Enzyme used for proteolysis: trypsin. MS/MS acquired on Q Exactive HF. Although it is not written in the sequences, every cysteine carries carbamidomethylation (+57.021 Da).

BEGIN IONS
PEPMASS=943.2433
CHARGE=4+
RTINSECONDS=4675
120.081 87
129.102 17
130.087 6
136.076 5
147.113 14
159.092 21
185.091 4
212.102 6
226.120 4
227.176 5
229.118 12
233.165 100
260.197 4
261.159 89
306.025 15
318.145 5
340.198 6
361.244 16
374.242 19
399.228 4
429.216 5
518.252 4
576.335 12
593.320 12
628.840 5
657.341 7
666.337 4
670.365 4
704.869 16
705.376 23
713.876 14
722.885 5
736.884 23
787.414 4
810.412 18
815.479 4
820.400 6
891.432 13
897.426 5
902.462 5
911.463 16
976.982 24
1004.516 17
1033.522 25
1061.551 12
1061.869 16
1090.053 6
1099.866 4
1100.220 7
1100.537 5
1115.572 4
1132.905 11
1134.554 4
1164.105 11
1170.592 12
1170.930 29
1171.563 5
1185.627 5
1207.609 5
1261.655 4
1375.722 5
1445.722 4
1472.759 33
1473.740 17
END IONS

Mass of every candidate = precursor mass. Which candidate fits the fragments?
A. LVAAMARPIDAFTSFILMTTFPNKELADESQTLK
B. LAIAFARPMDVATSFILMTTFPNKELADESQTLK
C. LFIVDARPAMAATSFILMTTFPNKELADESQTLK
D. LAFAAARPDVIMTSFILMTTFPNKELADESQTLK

C

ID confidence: high, 99%
Assigned peaks: [(147.113, "y1"), (260.197, "y2"), (361.244, "y3"), (576.335, "y5"), (705.376, "y6"), (820.400, "y7"), (891.432, "y8"), (1004.516, "y9"), (1261.655, "y11"), (1375.722, "y12"), (1472.759, "y13"), (736.884, "y13²⁺"), (810.412, "y14²⁺"), (911.463, "y16²⁺"), (976.982, "y17²⁺"), (1033.522, "y18²⁺"), (1090.053, "y19²⁺"), (1061.551, "y29³⁺"), (1132.905, "y31³⁺"), (1170.592, "y32³⁺"), (261.159, "b2"), (374.242, "b3"), (815.479, "b7"), (1185.627, "b11"), (593.320, "b11²⁺"), (628.840, "b12²⁺"), (722.885, "b14²⁺"), (1170.930, "b32³⁺"), (129.102, "y1-H2O"), (130.087, "y1-NH3"), (1115.572, "y10-H2O"), (902.462, "y16-H2O²⁺"), (670.365, "b13-H2O²⁺"), (713.876, "b14-H2O²⁺"), (787.414, "b15-H2O²⁺"), (233.165, "a2"), (212.102, "internal PN"), (227.176, "internal IL"), (340.198, "internal PNK"), (120.081, "immonium F")]